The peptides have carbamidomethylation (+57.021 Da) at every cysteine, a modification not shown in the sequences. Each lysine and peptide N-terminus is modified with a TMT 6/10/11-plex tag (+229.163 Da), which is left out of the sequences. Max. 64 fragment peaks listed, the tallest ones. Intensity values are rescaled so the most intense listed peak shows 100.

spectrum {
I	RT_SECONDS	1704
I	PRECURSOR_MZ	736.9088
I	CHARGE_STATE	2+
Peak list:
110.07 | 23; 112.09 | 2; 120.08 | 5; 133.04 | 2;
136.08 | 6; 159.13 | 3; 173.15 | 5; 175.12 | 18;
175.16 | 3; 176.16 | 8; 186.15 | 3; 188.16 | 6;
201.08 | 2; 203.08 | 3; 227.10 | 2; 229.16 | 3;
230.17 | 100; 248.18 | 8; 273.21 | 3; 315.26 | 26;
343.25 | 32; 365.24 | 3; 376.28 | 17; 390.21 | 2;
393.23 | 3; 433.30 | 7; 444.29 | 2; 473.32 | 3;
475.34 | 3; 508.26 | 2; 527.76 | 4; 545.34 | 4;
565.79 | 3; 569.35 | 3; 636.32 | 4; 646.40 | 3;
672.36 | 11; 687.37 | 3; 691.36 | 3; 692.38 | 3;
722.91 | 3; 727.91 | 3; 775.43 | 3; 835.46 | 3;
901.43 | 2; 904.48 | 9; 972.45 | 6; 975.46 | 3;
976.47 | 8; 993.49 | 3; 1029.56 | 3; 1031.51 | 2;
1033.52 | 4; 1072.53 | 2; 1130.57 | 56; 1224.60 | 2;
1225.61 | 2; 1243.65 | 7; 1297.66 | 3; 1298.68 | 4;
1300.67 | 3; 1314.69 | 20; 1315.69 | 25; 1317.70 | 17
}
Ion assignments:
175.12	y1
646.40	y6
775.43	y7
993.49	y8
1130.57	y9
565.79	y9++
343.25	b1
1072.53	b7
1298.68	b9
976.47	y8-NH3
527.76	b7-H2O++
315.26	a1
727.91	precursor-H2O++
110.07	H immonium
112.09	R-NH3 immonium
230.17	intact tag
Candidate: IHW(+31.99)ESASLLR
Confidence in the match: 0.90
Calculated monoisotopic mass: 1471.7986 Da | Error: +3.0 ppm | Explained intensity: 54% | Backbone bonds with an ion: 6 of 9 | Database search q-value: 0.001 | From protein: Complement C3 (C3, P01024) | Position in protein: 1311-1320 | Neutral mass: 1471.803 Da

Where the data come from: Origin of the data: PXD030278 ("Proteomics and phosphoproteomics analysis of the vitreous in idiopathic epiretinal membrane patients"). Organism: Homo sapiens. Sample details: material: vitreous humor. The proteins underwent trypsin digestion. Acquisition details: instrument Orbitrap Exploris 480, fragmentation HCD.